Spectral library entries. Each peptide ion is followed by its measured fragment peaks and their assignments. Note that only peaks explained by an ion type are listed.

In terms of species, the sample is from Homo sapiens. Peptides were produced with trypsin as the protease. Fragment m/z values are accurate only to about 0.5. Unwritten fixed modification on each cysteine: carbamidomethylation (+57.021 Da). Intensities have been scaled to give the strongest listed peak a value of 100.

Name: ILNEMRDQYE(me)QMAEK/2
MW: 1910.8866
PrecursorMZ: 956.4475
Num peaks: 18
147.04 76 y1
199.18 100 a2
227.14 68 b2
276.10 44 y2
341.19 38 b3
347.09 99 y3
460.18 41 y4-H2O
478.19 83 y4
653.67 38 b10++
912.30 43 y7
947.76 57 prec-H2O++
1163.44 51 b9
1278.51 44 a10
1306.61 60 b10
1307.44 41 b10 13C
1406.59 41 a11
1434.58 67 b11
1435.53 51 b11 13C
ID confidence: 0.85

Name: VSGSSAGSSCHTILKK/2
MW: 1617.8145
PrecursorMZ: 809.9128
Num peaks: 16
129.02 85 y1-H2O
187.10 76 b2
226.12 49 b3-H2O
244.17 50 b3
257.08 32 y2-H2O
275.16 56 y2
388.20 49 y3
688.20 42 y13++
720.25 36 b9
760.65 76 y15++
801.07 100 prec-H2O++
1130.44 80 y10
1131.28 36 y10 13C
1201.53 67 y11
1202.36 39 y11 13C
1288.53 40 y12
ID confidence: 0.99